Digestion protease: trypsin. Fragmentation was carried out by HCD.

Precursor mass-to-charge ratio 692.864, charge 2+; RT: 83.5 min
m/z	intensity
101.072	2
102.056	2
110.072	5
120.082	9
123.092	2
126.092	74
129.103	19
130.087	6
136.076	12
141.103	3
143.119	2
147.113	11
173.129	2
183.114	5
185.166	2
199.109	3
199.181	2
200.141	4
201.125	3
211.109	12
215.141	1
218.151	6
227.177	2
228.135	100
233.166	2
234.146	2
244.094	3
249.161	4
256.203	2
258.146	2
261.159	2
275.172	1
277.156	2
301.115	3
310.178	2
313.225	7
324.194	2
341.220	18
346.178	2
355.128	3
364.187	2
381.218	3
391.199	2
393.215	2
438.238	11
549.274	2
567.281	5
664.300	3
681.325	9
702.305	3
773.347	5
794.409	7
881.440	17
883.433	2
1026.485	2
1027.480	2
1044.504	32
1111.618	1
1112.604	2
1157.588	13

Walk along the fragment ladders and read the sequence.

The precursor ion at m/z 692.864 carries charge 2+, so its neutral mass is 1383.713 Da.

y series, read from the C-terminus, starting from water plus a proton (19.018):
y1 147.113: +128.095 = K
y2 218.151: +71.038 = A
y3 381.218: +163.067 = Y
y4 438.238: +57.020 = G
y5 567.281: +129.043 = E
y6 681.325: +114.044 = N
y7 794.409: +113.084 = L/I
y8 881.440: +87.031 = S
y9 1044.504: +163.064 = Y
y10 1157.588: +113.084 = L/I
Remaining mass between the last y ion and MH+: 227.13 = a gap consistent with A + R, or L/I + N, or Q + V

From a start of one proton (1.007), the b ions read from the N-terminal end:
b2 228.135: +227.128 = a gap consistent with A + R, or L/I + N, or Q + V
b3 341.220: +113.085 = L/I

Putting the steps together: <227.128>LYSLNEGYAK. This is not a full sequence. L stands for leucine or isoleucine, which have the same mass.

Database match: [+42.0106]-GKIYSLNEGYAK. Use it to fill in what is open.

The gap of 227.128 is [+42.0106]-GK, calculated 227.127.
Peptide mass: 1383.703 Da (calculated).

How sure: 99%
Identified fragments: 102.06 imm. E, 129.10 y1-H2O, 130.09 y1-NH3, 136.08 imm. Y, 147.11 y1, 200.14 a2, 201.13 y2-NH3, 211.11 b2-NH3, 218.15 y2, 228.14 b2, 244.09 internal-NE, 249.16 internal-IY-CO, 277.16 internal-IY, 301.12 internal-NEG, 313.23 a3, 324.19 b3-NH3, 341.22 b3, 364.19 y3-NH3, 381.22 y3, 438.24 y4, 549.27 y5-H2O, 567.28 y5, 664.30 y6-NH3, 681.33 y6, 794.41 y7, 881.44 y8, 1026.49 y9-H2O, 1027.48 y9-NH3, 1044.50 y9, 1157.59 y10